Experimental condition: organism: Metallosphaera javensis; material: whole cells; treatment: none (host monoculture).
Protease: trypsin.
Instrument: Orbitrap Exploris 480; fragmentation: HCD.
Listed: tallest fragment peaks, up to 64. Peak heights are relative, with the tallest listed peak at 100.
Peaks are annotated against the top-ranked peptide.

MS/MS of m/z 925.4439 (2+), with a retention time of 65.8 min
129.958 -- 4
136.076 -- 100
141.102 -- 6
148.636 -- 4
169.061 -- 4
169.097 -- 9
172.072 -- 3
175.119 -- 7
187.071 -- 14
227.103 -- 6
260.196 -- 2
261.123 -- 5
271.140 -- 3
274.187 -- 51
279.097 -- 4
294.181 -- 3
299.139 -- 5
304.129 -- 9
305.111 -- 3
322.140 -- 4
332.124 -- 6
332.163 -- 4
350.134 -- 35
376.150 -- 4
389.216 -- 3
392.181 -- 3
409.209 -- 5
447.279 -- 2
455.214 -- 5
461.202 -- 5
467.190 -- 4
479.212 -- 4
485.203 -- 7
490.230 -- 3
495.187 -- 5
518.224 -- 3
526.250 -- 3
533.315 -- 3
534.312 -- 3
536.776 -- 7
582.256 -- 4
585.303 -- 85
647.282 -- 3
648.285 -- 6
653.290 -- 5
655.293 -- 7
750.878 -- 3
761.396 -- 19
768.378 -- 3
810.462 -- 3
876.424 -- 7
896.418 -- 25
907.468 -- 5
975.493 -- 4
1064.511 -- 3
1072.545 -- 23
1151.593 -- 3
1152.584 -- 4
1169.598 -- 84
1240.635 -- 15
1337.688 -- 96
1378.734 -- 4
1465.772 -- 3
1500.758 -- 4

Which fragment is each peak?
- 175.12: y1 +R
- 274.19: y2 +V
- 389.22: y3 +D
- 761.40: y6 +QLM
- 876.42: y7 +D
- 975.49: y8 +V
- 1072.55: y9 +P
- 536.78: y9(2+)
- 1169.60: y10 +P
- 585.30: y10(2+)
- 1240.64: y11 +A
- 1337.69: y12 +P
- 1500.76: y13 +Y
- 750.88: y13(2+)
- 187.07: b2 +EG
- 350.13: b3 +Y
- 1151.59: y10-18
- 169.06: b2-18
- 332.12: b3-18
- 495.19: b4-18
- 322.14: a3
- 141.10: int PA-28
- 169.10: int PA
- 261.12: int YP
- 294.18: int PPV
- 332.16: int YPA
- 409.21: int PPVD
- 136.08: Imm-Y

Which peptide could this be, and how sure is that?
EGYYPAPPVDQLMDVR - high

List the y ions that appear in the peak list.
y1, y2, y3, y6, y7, y8, y9, y10, y11, y12 and y13.

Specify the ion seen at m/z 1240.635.
At m/z 1240.635: y11, corresponding to the last 11 residues (APPVDQLMDVR), charge 1+.

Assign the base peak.
The peak at m/z 136.076 belongs to Imm-Y, i.e. the immonium ion of tyrosine.

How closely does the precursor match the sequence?
Theoretical m/z = 925.4431, thus error = +0.9 ppm.